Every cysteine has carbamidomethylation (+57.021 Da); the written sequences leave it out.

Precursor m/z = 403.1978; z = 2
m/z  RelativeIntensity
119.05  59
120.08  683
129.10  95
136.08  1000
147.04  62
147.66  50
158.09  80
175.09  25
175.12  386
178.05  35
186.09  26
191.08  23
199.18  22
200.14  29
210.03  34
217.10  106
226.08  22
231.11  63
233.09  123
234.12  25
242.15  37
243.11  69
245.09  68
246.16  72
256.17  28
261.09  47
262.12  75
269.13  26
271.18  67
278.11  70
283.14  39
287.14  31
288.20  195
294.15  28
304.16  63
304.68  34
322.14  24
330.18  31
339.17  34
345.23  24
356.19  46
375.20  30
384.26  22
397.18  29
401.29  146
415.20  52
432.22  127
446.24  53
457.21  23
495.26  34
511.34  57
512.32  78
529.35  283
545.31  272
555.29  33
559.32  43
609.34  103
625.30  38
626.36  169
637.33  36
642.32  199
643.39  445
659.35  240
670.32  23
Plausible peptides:
1) [+42.0106]-M[+15.9949]AVAAER, probability 99%
PTMs: acetylation on the N-terminus and oxidation on M1; Error: +1.3 ppm; Explained intensity: 15%; Bond coverage: 5 of 6; Observed mass: 804.381 Da; Residues whose order the peaks leave open: M1-A2
Peak annotations:
y(1)+ 175.12
y(2)+ 304.16
y(3)+ 375.20
y(4)+ 446.24
y(5)+ 545.31
b(2)+ 261.09
y(1)-NH3+ 158.09
y(2)-NH3+ 287.14

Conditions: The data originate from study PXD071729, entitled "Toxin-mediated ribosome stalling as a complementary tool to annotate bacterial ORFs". Sample species: Mycobacterium tuberculosis H37Rv. Proteolytic enzyme: trypsin. Mass spectrometer: Orbitrap Eclipse.